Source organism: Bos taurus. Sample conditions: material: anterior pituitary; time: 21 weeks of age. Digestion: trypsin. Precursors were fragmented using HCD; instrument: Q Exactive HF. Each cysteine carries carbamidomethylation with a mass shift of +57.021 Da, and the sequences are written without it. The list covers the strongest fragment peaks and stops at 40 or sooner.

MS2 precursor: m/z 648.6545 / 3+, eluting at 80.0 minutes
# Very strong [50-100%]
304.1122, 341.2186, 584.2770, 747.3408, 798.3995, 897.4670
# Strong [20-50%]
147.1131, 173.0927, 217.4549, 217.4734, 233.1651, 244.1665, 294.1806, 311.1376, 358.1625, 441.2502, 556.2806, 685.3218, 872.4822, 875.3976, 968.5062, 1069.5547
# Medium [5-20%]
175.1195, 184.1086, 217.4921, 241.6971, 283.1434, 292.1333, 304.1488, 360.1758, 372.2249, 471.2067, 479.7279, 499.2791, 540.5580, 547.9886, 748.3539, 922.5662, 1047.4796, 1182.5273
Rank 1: PRDQSYQTAVLEDFFK (0.99)
Error: -0.4 ppm
Matched intensity: 56%
Bond coverage: 11 of 15
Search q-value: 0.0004
Protein's organism: Bos taurus
Measured neutral mass: 1942.942 Da
Residues the ladder does not order: P1-S5
Assignments: 798.3995 y_6, 897.4670 y_7, 747.3408 b_6, 584.2770 b_5, 685.3218 y_5, 968.5062 y_8, 1069.5547 y_9, 147.1131 y_1, 875.3976 b_7, 441.2502 y_3, 556.2806 y_4, 294.1806 y_2, 358.1625 int. LED, 173.0927 int. TA, 1047.4796 b_9, 479.7279 b_8-H2O(2+)